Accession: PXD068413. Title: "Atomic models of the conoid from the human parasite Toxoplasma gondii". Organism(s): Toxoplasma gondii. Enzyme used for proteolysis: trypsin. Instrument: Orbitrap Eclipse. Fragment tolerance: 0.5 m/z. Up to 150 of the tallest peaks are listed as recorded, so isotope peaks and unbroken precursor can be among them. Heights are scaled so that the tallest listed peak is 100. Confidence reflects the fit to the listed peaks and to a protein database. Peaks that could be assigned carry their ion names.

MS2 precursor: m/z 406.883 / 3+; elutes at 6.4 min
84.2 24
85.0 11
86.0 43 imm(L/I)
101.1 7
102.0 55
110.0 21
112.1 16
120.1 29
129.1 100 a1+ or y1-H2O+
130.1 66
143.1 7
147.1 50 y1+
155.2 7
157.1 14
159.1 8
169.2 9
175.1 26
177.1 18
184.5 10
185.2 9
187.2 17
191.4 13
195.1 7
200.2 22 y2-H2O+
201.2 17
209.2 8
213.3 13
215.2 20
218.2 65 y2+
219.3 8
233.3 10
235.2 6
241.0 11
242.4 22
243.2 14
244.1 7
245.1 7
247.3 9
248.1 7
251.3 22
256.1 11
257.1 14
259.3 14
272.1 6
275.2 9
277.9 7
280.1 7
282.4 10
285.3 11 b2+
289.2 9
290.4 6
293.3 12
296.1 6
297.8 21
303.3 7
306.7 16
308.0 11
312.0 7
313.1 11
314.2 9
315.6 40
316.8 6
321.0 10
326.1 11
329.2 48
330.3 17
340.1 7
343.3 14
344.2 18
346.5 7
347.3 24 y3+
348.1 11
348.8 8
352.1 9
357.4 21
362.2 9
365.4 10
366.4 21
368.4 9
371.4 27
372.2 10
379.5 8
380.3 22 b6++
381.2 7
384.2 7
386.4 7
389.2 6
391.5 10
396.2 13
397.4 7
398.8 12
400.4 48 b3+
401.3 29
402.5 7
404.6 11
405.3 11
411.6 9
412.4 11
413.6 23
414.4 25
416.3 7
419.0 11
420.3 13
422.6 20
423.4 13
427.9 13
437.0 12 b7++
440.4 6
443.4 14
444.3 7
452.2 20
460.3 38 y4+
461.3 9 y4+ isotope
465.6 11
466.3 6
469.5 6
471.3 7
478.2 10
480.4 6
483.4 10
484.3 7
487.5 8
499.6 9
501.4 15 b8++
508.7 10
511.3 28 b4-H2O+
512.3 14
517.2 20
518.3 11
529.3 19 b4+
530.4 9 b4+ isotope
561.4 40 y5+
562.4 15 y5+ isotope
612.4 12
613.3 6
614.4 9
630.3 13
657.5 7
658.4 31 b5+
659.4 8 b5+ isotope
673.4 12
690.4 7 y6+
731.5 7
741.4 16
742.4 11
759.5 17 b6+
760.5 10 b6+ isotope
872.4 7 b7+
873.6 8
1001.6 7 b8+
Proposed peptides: {"RKDEETLEAK": "99%"}
Mods: none
Molecular formula: C50H87N15O20
Monoisotopic mass: 1217.6252 Da
Intensity explained: 29%
Bond coverage: 8 of 9
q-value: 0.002
From protein: EF hand domain-containing protein (TGME49_227800, S8GFP6)
Position in protein: 615-624
Order not shown by the fragments: R1-K2